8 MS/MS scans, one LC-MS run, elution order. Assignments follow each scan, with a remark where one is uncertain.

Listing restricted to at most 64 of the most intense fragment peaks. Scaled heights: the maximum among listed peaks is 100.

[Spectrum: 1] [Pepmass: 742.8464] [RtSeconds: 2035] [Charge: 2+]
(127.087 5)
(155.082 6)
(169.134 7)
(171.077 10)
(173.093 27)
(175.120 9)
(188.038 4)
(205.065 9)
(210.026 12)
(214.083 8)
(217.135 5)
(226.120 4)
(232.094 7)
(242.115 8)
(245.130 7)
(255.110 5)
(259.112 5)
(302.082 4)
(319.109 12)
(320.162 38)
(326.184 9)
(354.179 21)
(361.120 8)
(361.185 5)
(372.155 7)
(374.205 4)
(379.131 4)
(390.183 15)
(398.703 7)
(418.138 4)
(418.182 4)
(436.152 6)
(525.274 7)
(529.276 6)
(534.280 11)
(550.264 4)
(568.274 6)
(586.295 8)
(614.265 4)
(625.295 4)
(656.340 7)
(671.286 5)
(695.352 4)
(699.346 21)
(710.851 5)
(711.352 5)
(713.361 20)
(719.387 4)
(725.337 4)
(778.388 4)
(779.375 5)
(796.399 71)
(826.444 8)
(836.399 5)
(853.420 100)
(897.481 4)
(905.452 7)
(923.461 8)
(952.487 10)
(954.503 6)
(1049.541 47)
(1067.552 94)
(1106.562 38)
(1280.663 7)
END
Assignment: SGSM[+15.9949]GPVGPP[+15.9949]GPAGER (0.75)
Peak identities:
- 127.087: internal GP-28
- 155.082: internal GP
- 171.077: internal P[+15.9949]G
- 175.120: y(1)
- 205.065: internal M[+15.9949]G
- 214.083: b(3)-18
- 226.120: internal GPA
- 232.094: b(3)
- 361.120: b(4)-18
- 361.185: y(3)
- 372.155: b(5)-64
- 379.131: b(4)
- 398.703: y(8)^2
- 418.138: b(5)-18
- 436.152: b(5)
- 525.274: y(11)^2
- 529.276: y(5)
- 568.274: b(7)-64
- 586.295: y(6)
- 614.265: b(7)-18
- 625.295: b(8)-64
- 671.286: b(8)-18
- 699.346: y(7)
- 710.851: precursor-64^2
- 711.352: precursor-64^2 M+1
- 778.388: y(8)-18
- 779.375: y(8)-17
- 796.399: y(8)
- 836.399: y(9)-17
- 853.420: y(9)
- 952.487: y(10)
- 1049.541: y(11)
- 1106.562: y(12)

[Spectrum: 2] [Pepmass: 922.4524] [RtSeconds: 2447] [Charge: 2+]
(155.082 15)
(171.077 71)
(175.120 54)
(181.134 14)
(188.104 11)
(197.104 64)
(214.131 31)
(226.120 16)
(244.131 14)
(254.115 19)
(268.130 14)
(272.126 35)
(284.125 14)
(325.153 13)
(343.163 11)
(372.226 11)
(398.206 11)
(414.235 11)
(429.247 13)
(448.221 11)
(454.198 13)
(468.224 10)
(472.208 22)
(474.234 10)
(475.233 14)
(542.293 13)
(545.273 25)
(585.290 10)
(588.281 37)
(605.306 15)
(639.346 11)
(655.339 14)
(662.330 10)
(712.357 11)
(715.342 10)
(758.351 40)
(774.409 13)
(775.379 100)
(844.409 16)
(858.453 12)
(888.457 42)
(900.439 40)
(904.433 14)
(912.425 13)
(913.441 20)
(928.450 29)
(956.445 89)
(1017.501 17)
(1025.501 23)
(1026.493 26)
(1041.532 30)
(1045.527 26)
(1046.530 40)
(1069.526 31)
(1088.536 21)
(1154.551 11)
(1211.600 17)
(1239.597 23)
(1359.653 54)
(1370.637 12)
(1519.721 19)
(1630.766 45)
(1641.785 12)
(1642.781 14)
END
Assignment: GRP[+15.9949]GTP[+15.9949]GTAEIP[+15.9949]GP[+15.9949]P[+15.9949]GFR (0.70)
Peak identities:
- 171.077: internal P[+15.9949]G
- 175.120: y(1)
- 197.104: b(2)-17
- 214.131: b(2)
- 254.115: internal P[+15.9949]GT-18
- 272.126: internal P[+15.9949]GT
- 284.125: internal P[+15.9949]GP[+15.9949]
- 343.163: internal P[+15.9949]GTA
- 468.224: b(5)-17
- 472.208: internal P[+15.9949]GTAE
- 475.233: y(4)-17
- 585.290: internal P[+15.9949]GTAEI
- 588.281: y(5)-17
- 605.306: y(5)
- 662.330: y(6)
- 758.351: y(7)-17
- 775.379: y(7)
- 888.457: y(8)
- 913.441: precursor-18^2
- 928.450: a(10)
- 956.445: b(10)
- 1017.501: y(9)
- 1041.532: a(11)
- 1069.526: b(11)
- 1088.536: y(10)
- 1211.600: a(13)
- 1239.597: b(13)
- 1359.653: y(13)
- 1630.766: y(16)

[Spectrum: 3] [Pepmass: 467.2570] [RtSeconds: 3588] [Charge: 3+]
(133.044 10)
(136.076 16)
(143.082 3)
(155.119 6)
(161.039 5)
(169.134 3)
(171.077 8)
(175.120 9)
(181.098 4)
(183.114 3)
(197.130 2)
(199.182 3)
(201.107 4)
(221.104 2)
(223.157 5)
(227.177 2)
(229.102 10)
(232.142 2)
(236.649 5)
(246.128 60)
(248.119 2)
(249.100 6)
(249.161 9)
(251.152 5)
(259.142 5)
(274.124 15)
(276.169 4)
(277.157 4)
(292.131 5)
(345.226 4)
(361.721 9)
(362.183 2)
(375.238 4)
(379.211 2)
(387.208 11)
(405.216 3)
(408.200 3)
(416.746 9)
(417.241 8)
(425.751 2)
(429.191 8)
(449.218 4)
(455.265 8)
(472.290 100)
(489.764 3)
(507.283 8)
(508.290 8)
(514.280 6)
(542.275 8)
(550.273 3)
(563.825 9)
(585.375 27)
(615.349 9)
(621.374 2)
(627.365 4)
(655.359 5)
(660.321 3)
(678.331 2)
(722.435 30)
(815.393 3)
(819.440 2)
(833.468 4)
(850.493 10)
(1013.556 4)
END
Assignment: C[+57.0215]LLYQHLPVTR (0.99)
Explained intensity: 81%; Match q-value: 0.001; From protein: Laminin subunit alpha-3 (LAMA3, Q16787); Location: 891-901; Termini: one end was not made by the enzyme
Peak identities:
- 133.044: a(1)
- 136.076: imm(Y)
- 169.134: internal PV-28
- 175.120: y(1)
- 197.130: internal PV
- 199.182: internal LL-28
- 223.157: internal HL-28
- 227.177: internal LL
- 236.649: y(4)^2
- 246.128: a(2)
- 249.161: internal LY-28
- 251.152: internal HL
- 259.142: y(2)-17
- 274.124: b(2)
- 276.169: y(2)
- 277.157: internal LY
- 292.131: internal YQ
- 361.721: y(6)^2
- 375.238: y(3)
- 379.211: internal QHL
- 387.208: b(3)
- 405.216: internal LYQ
- 408.200: b(6)^2
- 416.746: y(7)-18^2
- 417.241: y(7)-17^2
- 425.751: y(7)^2
- 429.191: internal YQH
- 455.265: y(4)-17
- 472.290: y(4)
- 507.283: y(8)^2
- 542.275: internal LYQH
- 550.273: b(4)
- 563.825: y(9)^2
- 585.375: y(5)
- 660.321: b(5)-18
- 678.331: b(5)
- 722.435: y(6)
- 815.393: b(6)
- 833.468: y(7)-17
- 850.493: y(7)
- 1013.556: y(8)

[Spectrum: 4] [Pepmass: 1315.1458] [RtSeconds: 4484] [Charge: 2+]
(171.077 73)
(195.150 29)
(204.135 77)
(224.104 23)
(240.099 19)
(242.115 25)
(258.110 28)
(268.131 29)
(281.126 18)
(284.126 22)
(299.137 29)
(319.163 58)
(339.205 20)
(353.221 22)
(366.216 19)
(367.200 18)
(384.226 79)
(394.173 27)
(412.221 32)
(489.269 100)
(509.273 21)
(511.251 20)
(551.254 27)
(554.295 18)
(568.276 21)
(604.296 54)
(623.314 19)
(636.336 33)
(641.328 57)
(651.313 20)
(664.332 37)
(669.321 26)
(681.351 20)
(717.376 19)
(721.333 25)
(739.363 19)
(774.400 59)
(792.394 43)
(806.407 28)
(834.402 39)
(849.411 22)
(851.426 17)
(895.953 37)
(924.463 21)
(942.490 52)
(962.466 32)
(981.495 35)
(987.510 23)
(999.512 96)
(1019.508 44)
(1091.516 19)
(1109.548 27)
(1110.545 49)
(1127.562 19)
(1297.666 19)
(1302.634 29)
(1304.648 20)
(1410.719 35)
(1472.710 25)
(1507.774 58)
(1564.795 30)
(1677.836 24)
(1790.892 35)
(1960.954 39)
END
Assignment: GPSGLP[+15.9949]GSP[+15.9949]GP[+15.9949]P[+15.9949]GPP[+15.9949]GIQGPAGLDGLDGK (0.75)
Peak identities:
- 171.077: internal P[+15.9949]G
- 204.135: y(2)
- 224.104: b(3)-18
- 240.099: internal P[+15.9949]GS-18
- 242.115: b(3)
- 258.110: internal P[+15.9949]GS
- 268.131: internal P[+15.9949]GP
- 281.126: b(4)-18
- 284.126: internal P[+15.9949]GP[+15.9949]
- 299.137: b(4)
- 319.163: y(3)
- 339.205: internal PAGL
- 384.226: a(5)
- 412.221: b(5)
- 489.269: y(5)
- 509.273: internal PP[+15.9949]GIQ
- 511.251: internal PAGLDG
- 604.296: y(6)
- 641.328: a(8)
- 651.313: b(8)-18
- 669.321: b(8)
- 717.376: y(7)
- 774.400: y(8)
- 895.953: y(19)^2
- 924.463: y(20)^2
- 942.490: y(10)
- 981.495: y(11)-18
- 999.512: y(11)
- 1109.548: y(24)^2
- 1110.545: y(12)-17
- 1127.562: y(12)
- 1297.666: y(14)
- 1410.719: y(15)
- 1507.774: y(16)
- 1564.795: y(17)
- 1677.836: y(18)
- 1790.892: y(19)
- 1960.954: y(21)

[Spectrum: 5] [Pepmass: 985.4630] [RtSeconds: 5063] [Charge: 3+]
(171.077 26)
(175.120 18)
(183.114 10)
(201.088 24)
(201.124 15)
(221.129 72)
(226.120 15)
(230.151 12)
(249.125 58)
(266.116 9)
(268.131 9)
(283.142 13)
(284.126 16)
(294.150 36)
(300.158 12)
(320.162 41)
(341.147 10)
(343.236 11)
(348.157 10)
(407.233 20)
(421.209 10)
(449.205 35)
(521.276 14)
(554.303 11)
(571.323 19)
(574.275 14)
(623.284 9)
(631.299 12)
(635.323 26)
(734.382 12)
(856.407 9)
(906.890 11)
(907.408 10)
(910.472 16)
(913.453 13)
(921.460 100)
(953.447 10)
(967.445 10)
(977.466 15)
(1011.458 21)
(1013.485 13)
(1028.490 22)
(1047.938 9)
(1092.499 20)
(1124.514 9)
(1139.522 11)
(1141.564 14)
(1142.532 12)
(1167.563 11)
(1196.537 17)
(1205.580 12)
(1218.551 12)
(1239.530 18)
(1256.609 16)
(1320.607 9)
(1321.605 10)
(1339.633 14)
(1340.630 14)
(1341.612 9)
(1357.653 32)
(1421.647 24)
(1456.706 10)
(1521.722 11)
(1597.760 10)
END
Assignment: GPEGPQGPPGHQGPP[+15.9949]GPDEC[+57.0215]EILDIIM[+15.9949]K (0.30)
Peak identities:
- 230.151: y(2)-64
- 266.116: b(3)-18
- 284.126: b(3)
- 294.150: y(2)
- 341.147: b(4)
- 343.236: y(3)-64
- 407.233: y(3)
- 623.284: b(7)
- 856.407: b(10)-18
- 1011.458: b(11)
- 1139.522: b(12)
- 1196.537: b(13)

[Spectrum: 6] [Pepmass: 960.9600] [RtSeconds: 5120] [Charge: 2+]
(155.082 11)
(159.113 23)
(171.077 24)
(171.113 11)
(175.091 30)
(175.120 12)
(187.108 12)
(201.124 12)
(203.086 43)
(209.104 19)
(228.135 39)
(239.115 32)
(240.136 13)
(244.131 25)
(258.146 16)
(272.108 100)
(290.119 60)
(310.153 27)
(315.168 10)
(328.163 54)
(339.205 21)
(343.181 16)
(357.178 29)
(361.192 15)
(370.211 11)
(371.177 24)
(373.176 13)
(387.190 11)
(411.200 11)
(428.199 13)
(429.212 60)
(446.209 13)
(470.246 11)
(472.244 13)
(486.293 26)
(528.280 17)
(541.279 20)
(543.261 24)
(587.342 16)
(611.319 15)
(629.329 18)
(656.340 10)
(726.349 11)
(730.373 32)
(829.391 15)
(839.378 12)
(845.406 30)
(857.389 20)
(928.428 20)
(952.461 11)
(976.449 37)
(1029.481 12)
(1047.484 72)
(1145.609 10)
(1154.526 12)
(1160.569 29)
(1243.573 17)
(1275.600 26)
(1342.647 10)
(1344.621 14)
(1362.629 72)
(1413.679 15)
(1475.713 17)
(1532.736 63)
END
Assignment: MASVGLSDIAMDTTVTHAT (0.99)
Explained intensity: 72%; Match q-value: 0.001; From protein: Basement membrane-specific heparan sulfate proteoglycan core protein (HSPG2, P98160); Location: 702-720; Termini: one end was not made by the enzyme
Peak identities:
- 159.113: internal SV-28
- 171.113: internal GL
- 175.091: a(2)
- 187.108: internal SV
- 201.124: internal LS
- 203.086: b(2)
- 209.104: internal HA
- 239.115: internal TH
- 240.136: internal ASV-18
- 244.131: internal SVG
- 258.146: internal ASV
- 272.108: b(3)-18
- 290.119: b(3)
- 310.153: y(3)-18
- 315.168: internal ASVG
- 328.163: y(3)
- 371.177: b(4)-18
- 373.176: internal GLSD
- 387.190: internal SDIA
- 411.200: y(4)-18
- 428.199: b(5)-18
- 429.212: y(4)
- 446.209: b(5)
- 528.280: y(5)
- 541.279: b(6)-18
- 611.319: y(6)-18
- 629.329: y(6)
- 730.373: y(7)
- 845.406: y(8)
- 976.449: y(9)
- 1029.481: y(10)-18
- 1047.484: y(10)
- 1160.569: y(11)
- 1275.600: y(12)
- 1344.621: y(13)-18
- 1362.629: y(13)
- 1475.713: y(14)
- 1532.736: y(15)

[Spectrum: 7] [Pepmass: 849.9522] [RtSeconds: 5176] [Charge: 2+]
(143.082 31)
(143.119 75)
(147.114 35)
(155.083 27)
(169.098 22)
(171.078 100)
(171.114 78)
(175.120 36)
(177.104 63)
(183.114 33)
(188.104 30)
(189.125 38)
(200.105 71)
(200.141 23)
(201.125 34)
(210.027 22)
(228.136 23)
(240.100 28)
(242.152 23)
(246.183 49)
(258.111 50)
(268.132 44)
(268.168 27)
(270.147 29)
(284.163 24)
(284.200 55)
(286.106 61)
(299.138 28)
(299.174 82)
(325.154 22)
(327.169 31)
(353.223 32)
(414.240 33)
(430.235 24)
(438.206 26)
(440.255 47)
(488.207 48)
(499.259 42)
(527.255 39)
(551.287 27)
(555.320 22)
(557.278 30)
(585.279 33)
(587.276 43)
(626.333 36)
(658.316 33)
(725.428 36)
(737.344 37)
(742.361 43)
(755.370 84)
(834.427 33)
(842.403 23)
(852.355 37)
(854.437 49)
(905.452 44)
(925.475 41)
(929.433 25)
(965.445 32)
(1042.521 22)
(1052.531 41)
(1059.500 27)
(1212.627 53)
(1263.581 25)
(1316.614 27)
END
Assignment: AVLSSPAVTEQEVAQVA (0.90)
Explained intensity: 21%; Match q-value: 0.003; From protein: Laminin subunit beta-3 (LAMB3, Q13751); Location: 636-652; Termini: one end was not made by the enzyme
Peak identities:
- 143.119: a(2)
- 171.114: b(2)
- 189.125: y(2)
- 284.200: b(3)
- 299.174: y(3)-18
- 353.223: b(4)-18
- 440.255: b(5)-18
- 555.320: b(6)
- 725.428: b(8)
- 1212.627: b(12)

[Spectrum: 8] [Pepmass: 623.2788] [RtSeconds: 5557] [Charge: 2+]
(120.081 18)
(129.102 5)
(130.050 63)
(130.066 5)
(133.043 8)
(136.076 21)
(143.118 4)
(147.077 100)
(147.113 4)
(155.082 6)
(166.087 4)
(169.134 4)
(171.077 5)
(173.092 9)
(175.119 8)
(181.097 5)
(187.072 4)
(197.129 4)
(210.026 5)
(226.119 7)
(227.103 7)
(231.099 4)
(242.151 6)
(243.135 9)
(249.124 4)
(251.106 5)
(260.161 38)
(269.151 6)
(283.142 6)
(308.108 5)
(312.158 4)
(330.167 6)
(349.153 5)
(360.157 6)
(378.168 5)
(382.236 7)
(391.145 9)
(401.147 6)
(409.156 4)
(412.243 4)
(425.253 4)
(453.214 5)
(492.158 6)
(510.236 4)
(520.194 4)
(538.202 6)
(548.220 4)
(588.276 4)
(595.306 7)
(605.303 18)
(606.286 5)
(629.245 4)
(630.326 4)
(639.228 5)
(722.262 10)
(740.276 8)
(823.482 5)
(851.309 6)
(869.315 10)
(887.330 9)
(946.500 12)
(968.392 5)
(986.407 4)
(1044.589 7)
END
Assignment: EGYC[+57.0215]FTEVLQ (0.70)
Peak identities:
- 120.081: imm(F)
- 130.050: y(1)-17
- 133.043: imm(C(cam))
- 136.076: imm(Y)
- 147.077: y(1)
- 187.072: b(2)
- 231.099: internal TE
- 242.151: y(2)-18
- 243.135: y(2)-17
- 249.124: internal FT
- 260.161: y(2)
- 308.108: internal C[+57.0215]F
- 312.158: internal TEV-18
- 330.167: internal TEV
- 360.157: internal FTE-18
- 378.168: internal FTE
- 391.145: internal C[+57.0215]FT-18
- 409.156: internal C[+57.0215]FT
- 492.158: b(4)-18
- 538.202: internal C[+57.0215]FTE
- 639.228: b(5)-18
- 740.276: b(6)-18
- 869.315: b(7)-18
- 887.330: b(7)
- 968.392: b(8)-18
- 986.407: b(8)

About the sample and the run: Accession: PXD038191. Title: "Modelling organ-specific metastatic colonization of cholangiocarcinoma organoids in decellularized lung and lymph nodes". The analysed material came from Homo sapiens. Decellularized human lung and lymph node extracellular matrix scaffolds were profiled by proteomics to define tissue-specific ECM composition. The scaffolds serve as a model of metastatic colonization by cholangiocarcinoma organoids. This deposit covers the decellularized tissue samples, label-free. Sample conditions: material: decellularized lung tissue. The peptides result from digestion with trypsin. The peptide ions were fragmented by HCD; the mass spectrometer was Orbitrap Fusion Lumos.